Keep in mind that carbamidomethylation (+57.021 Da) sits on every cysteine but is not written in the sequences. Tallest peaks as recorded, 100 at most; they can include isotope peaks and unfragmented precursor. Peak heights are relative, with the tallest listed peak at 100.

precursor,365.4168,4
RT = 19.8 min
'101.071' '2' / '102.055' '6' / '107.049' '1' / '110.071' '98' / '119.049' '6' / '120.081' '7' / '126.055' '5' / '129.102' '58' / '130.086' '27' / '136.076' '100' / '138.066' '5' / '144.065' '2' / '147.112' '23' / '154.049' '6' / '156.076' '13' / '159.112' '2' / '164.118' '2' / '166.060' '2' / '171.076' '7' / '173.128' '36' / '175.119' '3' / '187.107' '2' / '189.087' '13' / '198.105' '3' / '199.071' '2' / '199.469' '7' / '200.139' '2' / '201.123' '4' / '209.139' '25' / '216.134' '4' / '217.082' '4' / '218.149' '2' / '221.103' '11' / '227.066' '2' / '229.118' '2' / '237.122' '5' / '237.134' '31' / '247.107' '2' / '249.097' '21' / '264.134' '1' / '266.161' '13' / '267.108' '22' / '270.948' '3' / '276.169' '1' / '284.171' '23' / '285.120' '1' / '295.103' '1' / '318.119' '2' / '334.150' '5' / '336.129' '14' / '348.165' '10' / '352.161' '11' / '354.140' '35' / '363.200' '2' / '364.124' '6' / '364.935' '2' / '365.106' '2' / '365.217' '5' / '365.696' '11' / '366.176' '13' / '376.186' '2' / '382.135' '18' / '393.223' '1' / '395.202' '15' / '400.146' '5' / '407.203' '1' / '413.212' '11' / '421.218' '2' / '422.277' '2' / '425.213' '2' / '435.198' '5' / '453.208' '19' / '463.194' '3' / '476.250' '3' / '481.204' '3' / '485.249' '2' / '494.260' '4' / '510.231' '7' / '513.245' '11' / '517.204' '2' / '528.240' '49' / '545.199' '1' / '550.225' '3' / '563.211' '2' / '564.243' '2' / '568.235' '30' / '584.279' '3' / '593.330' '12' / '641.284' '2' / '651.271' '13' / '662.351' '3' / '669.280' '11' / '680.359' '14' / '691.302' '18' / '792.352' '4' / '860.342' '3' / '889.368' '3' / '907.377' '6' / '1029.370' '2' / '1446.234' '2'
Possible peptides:
1. VSEHVDTYDEHK (prob. 99%)
Modifications: none
Formula: C62H91N17O24
Theoretical neutral mass: 1457.6423 Da
Error: -2.9 ppm
Share of listed intensity explained: 70%
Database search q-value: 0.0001
Species: Schistosoma mansoni
Interpreted peaks:
102.055	Imm-E
110.071	Imm-H
129.102	y1-H2O
130.086	y1-NH3
136.076	Imm-Y
147.112	y1
159.112	a2
187.107	b2
189.087	internal-SE-CO
198.105	y3-H2O²⁺
199.071	internal-SE-H2O
209.139	internal-HV-CO
217.082	internal-SE
237.134	internal-HV
249.097	internal-EH-H2O
266.161	y2-H2O
267.108	internal-EH
284.171	y2
336.129	internal-SEH-H2O
348.165	internal-EHV-H2O
352.161	internal-HVD
354.140	internal-SEH
364.124	internal-DEH-H2O
366.176	internal-EHV
382.135	internal-DEH
395.202	y3-H2O
413.212	y3
425.213	a4
435.198	b4-H2O
453.208	b4
481.204	internal-EHVD
510.231	y4-H2O
528.240	y4
545.199	internal-YDEH
691.302	y5
792.352	y6
889.368	y7-H2O
907.377	y7

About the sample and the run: The analysed material came from Schistosoma mansoni. Sample conditions: material: esophageal fragment of adult worm; time: adult, 45 days after mouse infection. Proteins were digested with trypsin. The instrument was Q Exactive HF.